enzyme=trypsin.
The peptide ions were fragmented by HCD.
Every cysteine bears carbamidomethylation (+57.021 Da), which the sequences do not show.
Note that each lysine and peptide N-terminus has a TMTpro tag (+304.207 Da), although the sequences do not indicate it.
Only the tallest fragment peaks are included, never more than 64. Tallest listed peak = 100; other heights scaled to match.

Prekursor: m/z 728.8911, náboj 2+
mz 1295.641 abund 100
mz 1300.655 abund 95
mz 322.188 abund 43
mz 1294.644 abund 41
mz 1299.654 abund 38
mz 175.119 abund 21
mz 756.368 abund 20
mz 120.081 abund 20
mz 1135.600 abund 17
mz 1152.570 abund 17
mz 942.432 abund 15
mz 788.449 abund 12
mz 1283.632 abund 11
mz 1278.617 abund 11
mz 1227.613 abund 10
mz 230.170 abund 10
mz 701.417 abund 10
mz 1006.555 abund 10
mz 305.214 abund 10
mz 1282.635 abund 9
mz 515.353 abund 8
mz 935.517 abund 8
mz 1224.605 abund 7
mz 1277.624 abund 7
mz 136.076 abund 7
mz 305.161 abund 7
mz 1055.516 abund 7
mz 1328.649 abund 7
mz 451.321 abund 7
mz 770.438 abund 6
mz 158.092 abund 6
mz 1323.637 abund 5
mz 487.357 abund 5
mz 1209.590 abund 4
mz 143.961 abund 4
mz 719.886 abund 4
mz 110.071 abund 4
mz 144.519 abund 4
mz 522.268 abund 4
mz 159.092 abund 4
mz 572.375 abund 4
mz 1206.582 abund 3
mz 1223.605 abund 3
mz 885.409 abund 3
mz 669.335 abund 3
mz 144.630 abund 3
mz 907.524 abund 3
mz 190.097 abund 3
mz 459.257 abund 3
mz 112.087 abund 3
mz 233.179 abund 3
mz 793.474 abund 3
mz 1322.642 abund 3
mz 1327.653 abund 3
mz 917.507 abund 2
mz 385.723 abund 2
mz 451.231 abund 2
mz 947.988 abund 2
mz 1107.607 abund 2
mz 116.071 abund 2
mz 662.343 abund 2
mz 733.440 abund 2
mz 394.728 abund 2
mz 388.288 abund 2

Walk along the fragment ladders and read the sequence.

The precursor at m/z 728.8911, charge 2+, has a neutral mass of 1455.768 Da.

From the C-terminus, the y series, with water plus one proton (19.018) as its origin:
y1 175.119: +156.101 = R
y2 322.188: +147.069 = F
y3 451.231: +129.043 = E
y4 522.268: +71.037 = A
y5 669.335: +147.067 = F
y6 756.368: +87.033 = S
y7 885.409: +129.041 = E
y8 942.432: +57.023 = G
y9 1055.516: +113.084 = L/I
Remainder from the last y ion to MH+: 401.26 = P with the terminal +304.21

b ions in order from the N-terminus, measured from a proton (1.007):
b2 515.353: +514.346 = a gap that could be L/I + P, after taking off the terminal +304.21
b3 572.375: +57.022 = G
b4 701.417: +129.042 = E
b5 788.449: +87.032 = S
b6 935.517: +147.068 = F
b7 1006.555: +71.038 = A
b8 1135.600: +129.045 = E
Last b ion to MH+ minus water: 303.16 = a gap that could be F + R

Matched to PLGESFAEFR, 1455.768 Da calc. The mass differences alone cannot distinguish L from I.

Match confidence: firm, 99%
Marked peaks:
| m/z | ion |
|---|---|
| 112.087 | imm. R-NH3 |
| 120.081 | imm. F |
| 158.092 | y1-NH3+ |
| 175.119 | y1+ |
| 305.161 | y2-NH3+ |
| 305.214 | intact tag |
| 322.188 | y2+ |
| 451.231 | y3+ |
| 487.357 | a2+ |
| 515.353 | b2+ |
| 522.268 | y4+ |
| 572.375 | b3+ |
| 669.335 | y5+ |
| 701.417 | b4+ |
| 719.886 | prec-H2O++ |
| 756.368 | y6+ |
| 770.438 | b5-H2O+ |
| 788.449 | b5+ |
| 885.409 | y7+ |
| 907.524 | a6+ |
| 917.507 | b6-H2O+ |
| 935.517 | b6+ |
| 942.432 | y8+ |
| 1006.555 | b7+ |
| 1055.516 | y9+ |
| 1107.607 | a8+ |
| 1135.600 | b8+ |